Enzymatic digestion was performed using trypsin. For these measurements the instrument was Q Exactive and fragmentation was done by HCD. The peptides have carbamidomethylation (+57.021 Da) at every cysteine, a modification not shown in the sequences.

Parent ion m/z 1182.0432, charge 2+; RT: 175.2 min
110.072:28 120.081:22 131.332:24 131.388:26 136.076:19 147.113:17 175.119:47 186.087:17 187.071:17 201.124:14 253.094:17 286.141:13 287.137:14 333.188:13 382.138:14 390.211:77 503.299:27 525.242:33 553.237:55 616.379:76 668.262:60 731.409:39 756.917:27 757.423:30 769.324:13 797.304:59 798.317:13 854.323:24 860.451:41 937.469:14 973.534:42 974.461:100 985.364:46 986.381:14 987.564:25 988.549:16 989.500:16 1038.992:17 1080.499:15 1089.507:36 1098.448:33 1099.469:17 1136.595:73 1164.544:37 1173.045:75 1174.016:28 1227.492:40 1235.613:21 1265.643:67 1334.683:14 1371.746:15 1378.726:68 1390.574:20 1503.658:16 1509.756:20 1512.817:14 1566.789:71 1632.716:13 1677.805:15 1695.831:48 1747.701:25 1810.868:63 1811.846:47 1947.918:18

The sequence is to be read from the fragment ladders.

With a charge of 2+, the precursor at m/z 1182.0432 amounts to 2362.072 Da as a neutral molecule.

We read the y series from the C-terminus, starting from water plus a proton (19.018):
y1 175.119: +156.101 = R
y3 333.188: +158.069 = tentatively A + S, or G + T, order unknown
y4 390.211: +57.023 = G
y5 503.299: +113.088 = L/I
y6 616.379: +113.080 = L/I
y7 731.409: +115.030 = D
y8 860.451: +129.042 = E
y9 973.534: +113.083 = L/I
y10 1136.595: +163.061 = Y
y11 1265.643: +129.048 = E
y12 1378.726: +113.083 = L/I
y13 1509.756: +131.030 = M
y14 1566.789: +57.033 = G
y15 1695.831: +129.042 = E
y16 1810.868: +115.037 = D
y17 1947.918: +137.050 = H
Subtracting the last y ion from MH+: 415.16 = a gap, left open

b ladder as read from the N-terminus, with a proton (1.007) as the base:
b2 186.087: +185.080 = tentatively A + N, or G + Q, order unknown
b3 287.137: +101.050 = T
b5 553.237: +266.100 = tentatively E + H, order unknown
b6 668.262: +115.025 = D
b7 797.304: +129.042 = E
b8 854.323: +57.019 = G
b9 985.364: +131.041 = M
b10 1098.448: +113.084 = L/I
b11 1227.492: +129.044 = E
b12 1390.574: +163.082 = Y
b13 1503.658: +113.084 = L/I
b14 1632.716: +129.058 = E

b 287.137 plus y 1947.918 differs from the neutral mass plus two protons by 129.03 = E

So far the sequence reads {185.080}TEHDEGMLEYLEDLLG{158.069}R, with masses in place of the unread parts. Any L could be I.

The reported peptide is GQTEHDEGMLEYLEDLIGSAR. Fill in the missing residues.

GQ accounts for the 185.080 gap (calc. 185.080).
SA accounts for the 158.069 gap (calc. 158.069).
The peptide's calculated mass is 2362.075 Da.

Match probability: 0.99
Explained peaks:
- 110.072: imm(H)
- 136.076: imm(Y)
- 175.119: y1
- 186.087: b2
- 187.071: internal-EG
- 253.094: internal-HD
- 287.137: b3
- 333.188: y3
- 382.138: internal-EHD
- 390.211: y4
- 503.299: y5
- 525.242: a5
- 553.237: b5
- 616.379: y6
- 668.262: b6
- 731.409: y7
- 797.304: b7
- 854.323: b8
- 860.451: y8
- 973.534: y9
- 974.461: y17++
- 985.364: b9
- 1038.992: y18++
- 1080.499: y19-H2O++
- 1089.507: y19++
- 1098.448: b10
- 1136.595: y10
- 1173.045: p-H2O++
- 1227.492: b11
- 1265.643: y11
- 1378.726: y12
- 1390.574: b12
- 1503.658: b13
- 1509.756: y13
- 1566.789: y14
- 1632.716: b14
- 1677.805: y15-H2O
- 1695.831: y15
- 1747.701: b15
- 1810.868: y16
- 1947.918: y17